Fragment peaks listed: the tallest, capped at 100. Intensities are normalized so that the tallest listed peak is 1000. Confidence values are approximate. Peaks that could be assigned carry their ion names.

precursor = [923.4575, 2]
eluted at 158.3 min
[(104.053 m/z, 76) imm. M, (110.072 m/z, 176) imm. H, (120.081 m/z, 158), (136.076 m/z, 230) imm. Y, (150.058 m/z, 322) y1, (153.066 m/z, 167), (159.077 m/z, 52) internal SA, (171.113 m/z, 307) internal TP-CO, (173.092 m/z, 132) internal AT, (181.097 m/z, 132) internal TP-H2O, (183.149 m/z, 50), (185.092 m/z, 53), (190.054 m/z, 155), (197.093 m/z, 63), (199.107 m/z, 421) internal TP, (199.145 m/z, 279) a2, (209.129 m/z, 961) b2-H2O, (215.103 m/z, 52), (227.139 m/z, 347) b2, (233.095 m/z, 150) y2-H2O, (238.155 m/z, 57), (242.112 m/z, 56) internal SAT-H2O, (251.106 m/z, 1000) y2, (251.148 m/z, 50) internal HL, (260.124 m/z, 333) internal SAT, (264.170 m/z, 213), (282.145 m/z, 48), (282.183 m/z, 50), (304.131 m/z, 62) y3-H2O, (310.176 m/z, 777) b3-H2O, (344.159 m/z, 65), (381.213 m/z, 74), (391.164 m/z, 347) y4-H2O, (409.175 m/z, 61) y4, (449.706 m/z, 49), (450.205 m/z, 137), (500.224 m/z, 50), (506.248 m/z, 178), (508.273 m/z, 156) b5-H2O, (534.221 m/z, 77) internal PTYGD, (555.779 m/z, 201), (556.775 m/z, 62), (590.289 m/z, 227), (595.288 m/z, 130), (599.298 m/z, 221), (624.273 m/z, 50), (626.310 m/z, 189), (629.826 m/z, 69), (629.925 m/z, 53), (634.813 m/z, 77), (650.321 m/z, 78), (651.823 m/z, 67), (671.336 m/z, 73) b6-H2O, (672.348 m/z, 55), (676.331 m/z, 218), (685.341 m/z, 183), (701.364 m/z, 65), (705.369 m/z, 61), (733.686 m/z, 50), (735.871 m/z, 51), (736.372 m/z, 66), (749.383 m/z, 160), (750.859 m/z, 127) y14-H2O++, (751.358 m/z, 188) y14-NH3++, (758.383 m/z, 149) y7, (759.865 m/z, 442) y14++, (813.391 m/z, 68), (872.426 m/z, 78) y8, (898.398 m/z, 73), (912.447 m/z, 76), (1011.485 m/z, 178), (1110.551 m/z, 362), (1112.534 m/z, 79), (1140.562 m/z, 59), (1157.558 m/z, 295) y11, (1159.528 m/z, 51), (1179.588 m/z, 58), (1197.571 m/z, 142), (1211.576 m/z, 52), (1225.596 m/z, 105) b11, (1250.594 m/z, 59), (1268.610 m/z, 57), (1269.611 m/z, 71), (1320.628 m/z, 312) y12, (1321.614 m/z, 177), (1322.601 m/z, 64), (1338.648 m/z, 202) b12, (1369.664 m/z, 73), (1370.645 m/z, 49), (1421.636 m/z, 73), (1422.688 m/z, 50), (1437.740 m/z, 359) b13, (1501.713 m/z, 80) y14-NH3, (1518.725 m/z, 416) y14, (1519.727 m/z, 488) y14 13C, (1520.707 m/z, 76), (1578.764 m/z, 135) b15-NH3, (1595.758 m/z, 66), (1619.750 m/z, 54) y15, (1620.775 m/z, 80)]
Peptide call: [+42.0106]-LATPTYGDLNHLVSATM
Confidence: near certain, 99%
Alternative assignments: none close
Modified residues: acetylation on the N-terminus; Elemental formula: C81H128N20O27S; Monoisotopic mass: 1844.8979 Da; Precursor mass error: +1.4 ppm; Cleavages seen: 11 of 16; Precursor neutral mass: 1844.900 Da; Stretches of unproven order: L1-A2, P4-T5, G7-L9, S14-A15

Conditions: Source species: Homo sapiens. Sample conditions: material: formalin-fixed paraffin-embedded tumor tissue; clinical group: diffuse large B-cell lymphoma; mixed: patient tumor and super-SILAC cell line standard; extract: tryptic peptides, strong anion exchange fractionation. Dissociation method: HCD.